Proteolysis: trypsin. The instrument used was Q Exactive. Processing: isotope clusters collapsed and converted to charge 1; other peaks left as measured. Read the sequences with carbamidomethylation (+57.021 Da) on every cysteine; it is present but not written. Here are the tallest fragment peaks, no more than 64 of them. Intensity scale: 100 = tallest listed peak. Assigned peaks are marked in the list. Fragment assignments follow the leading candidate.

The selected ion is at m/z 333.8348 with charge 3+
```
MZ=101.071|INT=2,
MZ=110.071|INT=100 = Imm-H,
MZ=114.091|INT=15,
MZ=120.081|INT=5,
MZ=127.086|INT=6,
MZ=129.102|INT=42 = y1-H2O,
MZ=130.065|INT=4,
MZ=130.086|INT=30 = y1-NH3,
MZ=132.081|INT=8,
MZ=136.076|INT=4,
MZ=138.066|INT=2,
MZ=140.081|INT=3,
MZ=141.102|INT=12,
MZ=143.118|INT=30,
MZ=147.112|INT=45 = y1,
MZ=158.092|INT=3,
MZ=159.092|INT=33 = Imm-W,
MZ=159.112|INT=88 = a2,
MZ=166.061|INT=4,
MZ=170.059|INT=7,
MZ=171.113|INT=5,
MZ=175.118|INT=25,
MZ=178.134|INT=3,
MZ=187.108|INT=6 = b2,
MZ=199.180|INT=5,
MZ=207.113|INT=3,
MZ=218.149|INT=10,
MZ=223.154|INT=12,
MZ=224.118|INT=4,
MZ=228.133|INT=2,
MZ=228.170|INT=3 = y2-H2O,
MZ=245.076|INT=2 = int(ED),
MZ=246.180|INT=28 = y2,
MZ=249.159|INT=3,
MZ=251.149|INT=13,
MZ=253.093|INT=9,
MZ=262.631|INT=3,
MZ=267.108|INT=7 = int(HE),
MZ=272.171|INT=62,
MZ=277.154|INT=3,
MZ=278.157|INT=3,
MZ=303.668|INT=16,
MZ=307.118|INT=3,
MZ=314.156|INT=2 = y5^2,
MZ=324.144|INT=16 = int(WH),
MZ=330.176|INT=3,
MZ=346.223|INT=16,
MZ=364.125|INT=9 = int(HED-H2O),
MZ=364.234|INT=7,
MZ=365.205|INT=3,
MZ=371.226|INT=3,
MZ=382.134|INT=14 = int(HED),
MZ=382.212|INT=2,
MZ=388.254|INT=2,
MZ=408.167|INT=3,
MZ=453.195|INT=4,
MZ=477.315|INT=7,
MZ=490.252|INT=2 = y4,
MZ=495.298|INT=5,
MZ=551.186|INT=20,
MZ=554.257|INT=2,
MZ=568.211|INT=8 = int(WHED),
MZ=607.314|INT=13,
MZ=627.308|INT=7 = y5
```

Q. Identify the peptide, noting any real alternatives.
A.
- SVWHEDVK, 95%

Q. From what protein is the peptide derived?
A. Metalloendopeptidase (DASC09_060190, A0AAV5QUP5, Saccharomycopsis crataegensis), residues 481 to 488.

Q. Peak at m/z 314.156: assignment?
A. What appears at m/z 314.156 is y5^2, namely the last 5 residues (HEDVK), charge 2+.

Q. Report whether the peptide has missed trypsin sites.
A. Zero.

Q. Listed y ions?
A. y1, y2, y4 and y5.